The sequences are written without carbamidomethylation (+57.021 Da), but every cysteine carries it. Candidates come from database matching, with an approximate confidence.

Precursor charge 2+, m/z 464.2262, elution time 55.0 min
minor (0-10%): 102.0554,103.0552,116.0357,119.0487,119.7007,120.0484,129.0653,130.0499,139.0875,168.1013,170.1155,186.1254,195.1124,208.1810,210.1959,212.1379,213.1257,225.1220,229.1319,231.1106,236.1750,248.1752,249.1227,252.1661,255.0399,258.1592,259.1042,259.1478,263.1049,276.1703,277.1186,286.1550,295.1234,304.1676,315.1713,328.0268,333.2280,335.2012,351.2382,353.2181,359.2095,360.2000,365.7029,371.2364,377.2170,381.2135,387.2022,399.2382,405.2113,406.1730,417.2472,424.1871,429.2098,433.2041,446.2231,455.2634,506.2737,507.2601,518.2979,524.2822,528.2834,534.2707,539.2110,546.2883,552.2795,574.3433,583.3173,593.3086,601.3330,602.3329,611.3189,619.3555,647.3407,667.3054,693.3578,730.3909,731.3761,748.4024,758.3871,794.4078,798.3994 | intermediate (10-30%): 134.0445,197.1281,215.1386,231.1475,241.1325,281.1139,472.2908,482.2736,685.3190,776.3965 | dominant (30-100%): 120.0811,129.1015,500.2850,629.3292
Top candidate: EIKFEFD 0.95
Modified residues: none | Share of listed intensity explained: 56% | Precursor neutral mass: 926.438 Da
Marked peaks: 120.08: immonium F, 629.33: b5-H2O, 500.29: b4-H2O, 134.04: y1, 776.40: b6-H2O, 685.32: y5, 281.11: y2, 215.14: a2, 552.28: int. KFEF, 277.12: int. FE, 647.34: b5, 353.22: b3-H2O, 116.04: y1-H2O, 249.12: int. FE-CO, 405.21: int. KFE, 102.06: a1, 276.17: int. KF, 387.20: int. KFE-H2O, 518.30: b4, 225.12: b2-H2O, 424.19: int. FEF, 667.31: y5-H2O, 794.41: b6, 263.10: y2-H2O, 248.18: int. KF-CO, 406.17: int. FEF-H2O, 539.21: y4-H2O, 315.17: b5-H2O++, 798.40: y6

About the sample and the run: Sample conditions: organism: Physcomitrella patens. The peptides result from digestion with trypsin. Acquisition instrument: TripleTOF 5600.